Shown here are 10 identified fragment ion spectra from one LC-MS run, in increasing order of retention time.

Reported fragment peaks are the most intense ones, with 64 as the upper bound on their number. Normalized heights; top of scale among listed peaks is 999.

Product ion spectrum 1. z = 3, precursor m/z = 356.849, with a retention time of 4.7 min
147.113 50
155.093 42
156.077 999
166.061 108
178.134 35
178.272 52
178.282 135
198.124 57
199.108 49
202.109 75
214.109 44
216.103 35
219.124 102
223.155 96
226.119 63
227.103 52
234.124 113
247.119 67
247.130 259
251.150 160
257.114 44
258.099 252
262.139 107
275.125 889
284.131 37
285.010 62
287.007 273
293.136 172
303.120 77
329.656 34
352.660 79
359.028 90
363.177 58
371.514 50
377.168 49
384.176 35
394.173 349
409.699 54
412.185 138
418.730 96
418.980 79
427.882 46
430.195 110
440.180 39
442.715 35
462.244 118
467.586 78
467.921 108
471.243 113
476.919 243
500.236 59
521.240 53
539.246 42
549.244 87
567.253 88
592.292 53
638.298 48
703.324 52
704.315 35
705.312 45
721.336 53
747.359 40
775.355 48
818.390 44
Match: LHPESKDDK 90%
Modifications: none | Elemental formula: C45H73N13O17 | Monoisotopic mass: 1067.5247 Da | Explained intensity: 11%
What each peak is: 147.113 [y1] | 262.139 [y2] | 377.168 [y3] | 592.292 [y5] | 721.336 [y6] | 818.390 [y7] | 409.699 [y7^2] | 251.150 [b2] | 703.324 [y6-H2O] | 704.315 [y6-NH3] | 352.660 [y6-NH3^2] | 223.155 [a2]

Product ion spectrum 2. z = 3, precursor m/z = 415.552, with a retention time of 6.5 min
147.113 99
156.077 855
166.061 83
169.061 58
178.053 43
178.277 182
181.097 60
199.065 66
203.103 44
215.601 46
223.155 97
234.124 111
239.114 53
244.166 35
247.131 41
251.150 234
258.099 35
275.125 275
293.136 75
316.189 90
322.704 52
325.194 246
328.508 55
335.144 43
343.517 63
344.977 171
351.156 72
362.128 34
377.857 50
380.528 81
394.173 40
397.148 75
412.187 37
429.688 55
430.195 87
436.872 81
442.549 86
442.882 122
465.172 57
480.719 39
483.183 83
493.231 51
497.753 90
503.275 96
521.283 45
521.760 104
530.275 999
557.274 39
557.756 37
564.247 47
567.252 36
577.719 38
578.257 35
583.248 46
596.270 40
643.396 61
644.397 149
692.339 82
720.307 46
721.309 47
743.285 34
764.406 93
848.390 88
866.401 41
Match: LHTEDSRMKK 90%
Modifications: none | Elemental formula: C51H89N17O17S | Monoisotopic mass: 1243.6343 Da | Explained intensity: 17% | From protein: Outer kinetochore KNL1 complex subunit KNL1 (KNL1, Q8NG31)
What each peak is: 147.113 [y1] | 325.194 [y5^2] | 764.406 [y6] | 497.753 [y8^2] | 377.857 [y9^3] | 251.150 [b2] | 596.270 [b5] | 316.189 [y5-H2O^2] | 557.274 [y9-H2O^2] | 578.257 [b5-H2O] | 223.155 [a2]

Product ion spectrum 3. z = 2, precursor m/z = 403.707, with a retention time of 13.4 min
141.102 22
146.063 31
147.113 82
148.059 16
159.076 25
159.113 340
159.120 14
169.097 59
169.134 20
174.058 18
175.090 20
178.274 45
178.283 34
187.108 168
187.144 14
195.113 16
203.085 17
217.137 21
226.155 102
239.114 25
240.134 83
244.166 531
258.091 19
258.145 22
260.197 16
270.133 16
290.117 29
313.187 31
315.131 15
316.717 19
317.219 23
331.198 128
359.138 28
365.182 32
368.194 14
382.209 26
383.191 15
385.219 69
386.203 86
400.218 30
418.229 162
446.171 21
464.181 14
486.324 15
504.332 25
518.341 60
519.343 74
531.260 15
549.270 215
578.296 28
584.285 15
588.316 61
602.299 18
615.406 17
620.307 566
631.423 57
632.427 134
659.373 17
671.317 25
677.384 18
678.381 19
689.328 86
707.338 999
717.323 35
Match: VSAMSSPK 99%
Modifications: none | Elemental formula: C33H59N9O12S | Monoisotopic mass: 805.4004 Da | Explained intensity: 74%
What each peak is: 147.113 [y1] | 244.166 [y2] | 331.198 [y3] | 418.229 [y4] | 549.270 [y5] | 620.307 [y6] | 707.338 [y7] | 187.108 [b2] | 258.145 [b3] | 226.155 [y2-H2O] | 313.187 [y3-H2O] | 400.218 [y4-H2O] | 531.260 [y5-H2O] | 602.299 [y6-H2O] | 689.328 [y7-H2O] | 169.097 [b2-H2O] | 240.134 [b3-H2O] | 159.113 [a2] | 159.076 [int. SA] | 175.090 [int. AM-CO] | 203.085 [int. AM] | 290.117 [int. SAM]

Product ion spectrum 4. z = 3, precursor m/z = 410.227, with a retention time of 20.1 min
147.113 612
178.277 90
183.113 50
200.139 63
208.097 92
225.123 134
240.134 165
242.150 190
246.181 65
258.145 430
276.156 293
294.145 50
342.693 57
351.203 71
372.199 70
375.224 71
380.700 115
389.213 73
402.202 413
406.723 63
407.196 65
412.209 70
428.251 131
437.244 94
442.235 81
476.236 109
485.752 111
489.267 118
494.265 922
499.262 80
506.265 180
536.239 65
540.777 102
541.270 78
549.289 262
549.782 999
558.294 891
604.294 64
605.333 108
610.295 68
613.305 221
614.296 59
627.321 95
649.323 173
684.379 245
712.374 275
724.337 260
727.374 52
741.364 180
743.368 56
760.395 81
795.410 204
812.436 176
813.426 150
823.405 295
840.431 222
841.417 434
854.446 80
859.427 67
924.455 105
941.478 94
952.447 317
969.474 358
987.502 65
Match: LQNIRDNVEK 99%
Modifications: none | Elemental formula: C51H89N17O18 | Monoisotopic mass: 1227.6571 Da | Explained intensity: 47% | From protein: Protein MIS12 homolog (MIS12, Q9H081)
What each peak is: 147.113 [y1] | 276.156 [y2] | 375.224 [y3] | 489.267 [y4] | 604.294 [y5] | 760.395 [y6] | 380.700 [y6^2] | 437.244 [y7^2] | 494.265 [y8^2] | 558.294 [y9^2] | 242.150 [b2] | 854.446 [b7] | 258.145 [y2-H2O] | 743.368 [y6-NH3] | 485.752 [y8-NH3^2] | 549.289 [y9-H2O^2] | 549.782 [y9-NH3^2] | 225.123 [b2-NH3] | 499.262 [int. NIRD]

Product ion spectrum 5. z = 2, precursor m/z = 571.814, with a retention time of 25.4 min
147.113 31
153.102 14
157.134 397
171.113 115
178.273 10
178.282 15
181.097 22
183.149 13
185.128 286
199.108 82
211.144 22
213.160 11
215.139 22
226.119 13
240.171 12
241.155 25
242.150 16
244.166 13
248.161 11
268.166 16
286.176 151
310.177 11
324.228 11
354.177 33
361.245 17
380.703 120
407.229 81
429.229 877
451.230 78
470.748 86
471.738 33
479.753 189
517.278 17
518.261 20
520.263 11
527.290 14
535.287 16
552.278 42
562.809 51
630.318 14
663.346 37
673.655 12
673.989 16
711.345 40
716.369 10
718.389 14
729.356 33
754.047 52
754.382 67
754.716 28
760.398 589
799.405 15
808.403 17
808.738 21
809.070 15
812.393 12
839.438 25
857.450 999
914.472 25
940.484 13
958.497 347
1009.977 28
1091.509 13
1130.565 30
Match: AITPPQQPYK 99%
Modifications: none | Elemental formula: C53H83N13O15 | Monoisotopic mass: 1141.6132 Da | Explained intensity: 87%
What each peak is: 147.113 [y1] | 310.177 [y2] | 407.229 [y3] | 535.287 [y4] | 663.346 [y5] | 760.398 [y6] | 380.703 [y6^2] | 857.450 [y7] | 429.229 [y7^2] | 958.497 [y8] | 479.753 [y8^2] | 185.128 [b2] | 286.176 [b3] | 517.278 [y4-H2O] | 518.261 [y4-NH3] | 940.484 [y8-H2O] | 470.748 [y8-H2O^2] | 527.290 [y9-H2O^2] | 268.166 [b3-H2O] | 718.389 [b7-H2O] | 157.134 [a2] | 562.809 [parent-H2O^2] | 171.113 [int. TP-CO] | 181.097 [int. TP-H2O] | 199.108 [int. TP] | 215.139 [int. IT] | 226.119 [int. PQ] | 354.177 [int. PQQ] | 451.230 [int. PPQQ] | 711.345 [int. PPQQPY]

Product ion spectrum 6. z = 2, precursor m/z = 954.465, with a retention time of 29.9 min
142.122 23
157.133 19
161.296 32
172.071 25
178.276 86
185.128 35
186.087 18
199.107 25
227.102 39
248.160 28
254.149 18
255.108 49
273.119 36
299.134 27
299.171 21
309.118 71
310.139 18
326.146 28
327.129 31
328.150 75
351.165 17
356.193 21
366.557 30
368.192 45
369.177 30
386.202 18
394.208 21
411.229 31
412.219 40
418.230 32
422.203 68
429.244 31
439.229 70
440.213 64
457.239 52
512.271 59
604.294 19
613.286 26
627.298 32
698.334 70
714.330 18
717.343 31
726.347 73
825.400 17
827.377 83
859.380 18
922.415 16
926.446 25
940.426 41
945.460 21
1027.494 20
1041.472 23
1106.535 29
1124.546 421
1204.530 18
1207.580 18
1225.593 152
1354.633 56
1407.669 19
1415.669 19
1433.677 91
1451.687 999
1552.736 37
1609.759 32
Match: LANGTPETPTVEADTYTK 99%
Modifications: none | Elemental formula: C82H130N20O32 | Monoisotopic mass: 1906.9160 Da | Explained intensity: 78% | From protein: Meiosis-specific coiled-coil domain-containing protein MEIOC (MEIOC, A2RUB1)
What each peak is: 248.160 [y2] | 512.271 [y4] | 627.298 [y5] | 698.334 [y6] | 827.377 [y7] | 926.446 [y8] | 1027.494 [y9] | 1124.546 [y10] | 1225.593 [y11] | 1354.633 [y12] | 1451.687 [y13] | 726.347 [y13^2] | 1552.736 [y14] | 1609.759 [y15] | 185.128 [b2] | 299.171 [b3] | 356.193 [b4] | 457.239 [b5] | 1106.535 [y10-H2O] | 1207.580 [y11-H2O] | 604.294 [y11-H2O^2] | 1433.677 [y13-H2O] | 717.343 [y13-H2O^2] | 439.229 [b5-H2O] | 440.213 [b5-NH3] | 157.133 [a2] | 429.244 [a5] | 945.460 [parent-H2O^2] | 172.071 [int. NG] | 186.087 [int. AN] | 199.107 [int. TP] | 227.102 [int. PE] | 255.108 [int. NGT-H2O] | 273.119 [int. NGT] | 310.139 [int. TPE-H2O] | 328.150 [int. TPE] | 613.286 [int. PTVEAD]

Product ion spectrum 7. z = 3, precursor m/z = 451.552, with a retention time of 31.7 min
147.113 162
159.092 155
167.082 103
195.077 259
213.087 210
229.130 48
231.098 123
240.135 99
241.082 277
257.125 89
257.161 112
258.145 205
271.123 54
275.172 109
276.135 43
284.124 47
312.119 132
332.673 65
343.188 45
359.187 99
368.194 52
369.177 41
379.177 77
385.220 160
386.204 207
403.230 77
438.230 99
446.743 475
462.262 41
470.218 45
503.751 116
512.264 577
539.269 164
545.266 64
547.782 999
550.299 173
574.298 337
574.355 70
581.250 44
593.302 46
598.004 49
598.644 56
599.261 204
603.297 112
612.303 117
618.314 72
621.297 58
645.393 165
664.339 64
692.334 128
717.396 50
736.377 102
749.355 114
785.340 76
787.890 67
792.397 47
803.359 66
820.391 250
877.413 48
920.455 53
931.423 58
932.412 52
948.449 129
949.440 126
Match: EEAMRWFQQK 99%
Modifications: none | Elemental formula: C60H89N17O17S | Monoisotopic mass: 1351.6343 Da | Explained intensity: 64% | From protein: Large ribosomal subunit protein uL5 (RPL11, P62913)
What each peak is: 147.113 [y1] | 275.172 [y2] | 403.230 [y3] | 550.299 [y4] | 736.377 [y5] | 446.743 [y6^2] | 512.264 [y7^2] | 547.782 [y8^2] | 612.303 [y9^2] | 257.161 [y2-H2O] | 258.145 [y2-NH3] | 385.220 [y3-H2O] | 386.204 [y3-NH3] | 438.230 [y6-NH3^2] | 503.751 [y7-NH3^2] | 539.269 [y8-NH3^2] | 603.297 [y9-H2O^2] | 241.082 [b2-H2O] | 312.119 [b3-H2O] | 599.261 [b5-H2O] | 785.340 [b6-H2O] | 932.412 [b7-H2O] | 231.098 [a2] | 229.130 [int. QQ-CO] | 257.125 [int. QQ] | 276.135 [int. FQ] | 343.188 [int. RW] | 359.187 [int. AMR] | 545.266 [int. AMRW] | 618.314 [int. RWFQ] | 621.297 [int. MRWF] | 159.092 [Imm-W]

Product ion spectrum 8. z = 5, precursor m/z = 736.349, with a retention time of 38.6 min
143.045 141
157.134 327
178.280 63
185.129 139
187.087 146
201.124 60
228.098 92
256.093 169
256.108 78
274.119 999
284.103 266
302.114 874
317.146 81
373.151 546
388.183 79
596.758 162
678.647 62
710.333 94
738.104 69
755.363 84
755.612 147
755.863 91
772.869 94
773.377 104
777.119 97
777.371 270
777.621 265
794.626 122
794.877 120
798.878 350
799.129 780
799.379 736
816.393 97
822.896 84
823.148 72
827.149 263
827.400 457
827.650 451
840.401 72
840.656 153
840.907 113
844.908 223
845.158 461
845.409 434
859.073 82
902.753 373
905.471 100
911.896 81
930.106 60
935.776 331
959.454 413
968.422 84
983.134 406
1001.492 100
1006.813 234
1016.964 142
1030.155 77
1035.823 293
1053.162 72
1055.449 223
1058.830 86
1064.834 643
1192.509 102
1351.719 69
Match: DWALSSAAAVMEERKPLTTSGFHHSEEGTSSSGSK 90%
Modifications: none | Elemental formula: C155H241N45O57S | Monoisotopic mass: 3676.7064 Da | Explained intensity: 48% | From protein: Centrosomal protein of 170 kDa (CEP170, Q5SW79)
What each peak is: 710.333 [y8] | 968.422 [y10] | 1055.449 [y11] | 1192.509 [y12] | 596.758 [y12^2] | 911.896 [y18^2] | 1016.964 [y20^2] | 859.073 [y24^3] | 902.753 [y25^3] | 935.776 [y26^3] | 959.454 [y27^3] | 983.134 [y28^3] | 1006.813 [y29^3] | 1035.823 [y30^3] | 1064.834 [y31^3] | 302.114 [b2] | 373.151 [b3] | 284.103 [b2-H2O] | 274.119 [a2] | 157.134 [int. AL-CO] | 185.129 [int. AL] | 201.124 [int. LS] | 317.146 [int. SSAA]

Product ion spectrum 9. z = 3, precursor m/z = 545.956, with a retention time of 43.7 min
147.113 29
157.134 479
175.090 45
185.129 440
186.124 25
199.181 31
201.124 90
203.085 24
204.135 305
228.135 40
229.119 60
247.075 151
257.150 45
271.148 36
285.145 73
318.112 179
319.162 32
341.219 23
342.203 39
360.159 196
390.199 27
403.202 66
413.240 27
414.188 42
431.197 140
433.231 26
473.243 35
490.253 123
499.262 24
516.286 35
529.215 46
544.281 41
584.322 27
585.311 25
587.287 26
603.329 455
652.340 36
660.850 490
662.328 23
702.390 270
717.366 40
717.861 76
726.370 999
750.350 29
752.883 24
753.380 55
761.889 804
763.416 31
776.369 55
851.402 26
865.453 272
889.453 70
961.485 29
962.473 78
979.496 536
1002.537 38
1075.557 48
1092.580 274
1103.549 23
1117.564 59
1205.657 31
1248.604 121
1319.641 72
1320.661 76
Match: IAMDILNYVGRADGK 99%
Modifications: none | Elemental formula: C71H118N20O22S | Monoisotopic mass: 1634.8450 Da | Explained intensity: 82% | From protein: Afadin- and alpha-actinin-binding protein (SSX2IP, Q9Y2D8)
What each peak is: 147.113 [y1] | 204.135 [y2] | 319.162 [y3] | 390.199 [y4] | 702.390 [y7] | 865.453 [y8] | 433.231 [y8^2] | 979.496 [y9] | 490.253 [y9^2] | 1092.580 [y10] | 1205.657 [y11] | 660.850 [y12^2] | 726.370 [y13^2] | 761.889 [y14^2] | 185.129 [b2] | 431.197 [b4] | 544.281 [b5] | 186.124 [y2-H2O] | 585.311 [y6-H2O] | 961.485 [y9-H2O] | 962.473 [y9-NH3] | 1075.557 [y10-NH3] | 652.340 [y12-NH3^2] | 717.366 [y13-H2O^2] | 717.861 [y13-NH3^2] | 752.883 [y14-H2O^2] | 753.380 [y14-NH3^2] | 157.134 [a2] | 403.202 [a4] | 516.286 [a5] | 175.090 [int. AM-CO] | 201.124 [int. DI-CO] | 203.085 [int. AM] | 228.135 [int. LN] | 229.119 [int. DI] | 247.075 [int. MD] | 318.112 [int. AMD] | 341.219 [int. ILN] | 342.203 [int. DIL] | 360.159 [int. MDI] | 473.243 [int. MDIL]

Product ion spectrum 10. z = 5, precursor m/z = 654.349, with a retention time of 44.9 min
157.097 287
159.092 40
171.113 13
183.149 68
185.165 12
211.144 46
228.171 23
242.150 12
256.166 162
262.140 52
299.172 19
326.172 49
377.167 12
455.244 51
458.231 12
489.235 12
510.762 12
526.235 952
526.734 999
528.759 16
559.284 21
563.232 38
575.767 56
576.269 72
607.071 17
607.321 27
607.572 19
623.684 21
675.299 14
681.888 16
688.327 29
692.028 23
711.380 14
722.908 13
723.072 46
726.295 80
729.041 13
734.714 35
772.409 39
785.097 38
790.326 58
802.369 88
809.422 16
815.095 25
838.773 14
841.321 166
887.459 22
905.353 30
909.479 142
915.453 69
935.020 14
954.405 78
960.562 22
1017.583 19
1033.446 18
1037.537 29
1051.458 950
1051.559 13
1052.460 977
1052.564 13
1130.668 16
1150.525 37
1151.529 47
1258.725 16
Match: DRSSIENLWGLQPRPPASLLQPTASYSRK 90%
Modifications: none | Elemental formula: C144H231N43O44 | Monoisotopic mass: 3266.7160 Da | Explained intensity: 10% | From protein: E3 ubiquitin-protein ligase TRIM37 (TRIM37, O94972)
What each peak is: 711.380 [y6] | 909.479 [y8] | 455.244 [y8^2] | 1037.537 [y9] | 935.020 [y17^2] | 623.684 [y17^3] | 723.072 [y20^3] | 785.097 [y21^3] | 559.284 [b5] | 688.327 [b6] | 802.369 [b7] | 915.453 [b8] | 458.231 [b8^2] | 510.762 [y9-NH3^2] | 887.459 [a8] | 159.092 [Imm-W]

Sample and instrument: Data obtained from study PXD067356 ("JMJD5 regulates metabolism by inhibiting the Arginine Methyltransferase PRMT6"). The study covers Homo sapiens and Mus musculus. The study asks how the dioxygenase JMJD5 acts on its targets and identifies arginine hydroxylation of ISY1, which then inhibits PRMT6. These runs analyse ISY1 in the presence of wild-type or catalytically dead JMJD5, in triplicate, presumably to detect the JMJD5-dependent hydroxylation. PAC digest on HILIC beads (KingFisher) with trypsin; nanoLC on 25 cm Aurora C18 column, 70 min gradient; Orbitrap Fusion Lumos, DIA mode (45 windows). Sample conditions: genotype: JMJD5 catalytically dead mutant. Proteins were digested with trypsin. The measurements used Orbitrap Fusion Lumos as the mass spectrometer and HCD for fragmentation.